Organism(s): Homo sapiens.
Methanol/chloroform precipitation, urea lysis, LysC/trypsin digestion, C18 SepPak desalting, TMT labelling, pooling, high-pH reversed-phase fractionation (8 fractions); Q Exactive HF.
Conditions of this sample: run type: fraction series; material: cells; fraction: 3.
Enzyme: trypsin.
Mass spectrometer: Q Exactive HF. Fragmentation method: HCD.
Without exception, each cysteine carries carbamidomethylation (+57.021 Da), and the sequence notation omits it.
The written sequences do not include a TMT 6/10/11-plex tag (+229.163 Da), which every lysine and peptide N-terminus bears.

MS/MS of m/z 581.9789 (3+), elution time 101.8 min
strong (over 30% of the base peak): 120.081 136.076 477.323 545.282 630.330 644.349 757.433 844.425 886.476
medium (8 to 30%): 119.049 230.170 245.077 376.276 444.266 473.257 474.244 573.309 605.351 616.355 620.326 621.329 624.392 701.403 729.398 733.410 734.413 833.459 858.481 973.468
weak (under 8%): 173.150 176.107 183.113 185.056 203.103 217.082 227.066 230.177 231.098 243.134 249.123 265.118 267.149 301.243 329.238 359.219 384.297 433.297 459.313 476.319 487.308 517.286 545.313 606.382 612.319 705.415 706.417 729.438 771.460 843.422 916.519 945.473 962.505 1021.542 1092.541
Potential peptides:
1. VDEGVDEFFTK	99%
Molecular formula: C74[13C]8H124N14[15N]2O25 | Monoisotopic mass: 1742.9133 Da | Share of listed intensity explained: 41% | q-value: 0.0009
Marked peaks: [(120.081, "F immonium"), (477.323, "y2"), (844.425, "b6"), (630.330, "b4"), (376.276, "y1"), (230.170, "whole tag"), (624.392, "y3"), (444.266, "b2"), (973.468, "b7"), (573.309, "b3"), (729.398, "b5"), (701.403, "a5"), (329.238, "b1"), (945.473, "a7"), (301.243, "a1"), (606.382, "y3-H2O"), (771.460, "y4"), (612.319, "b4-H2O"), (545.313, "a3"), (459.313, "y2-H2O")]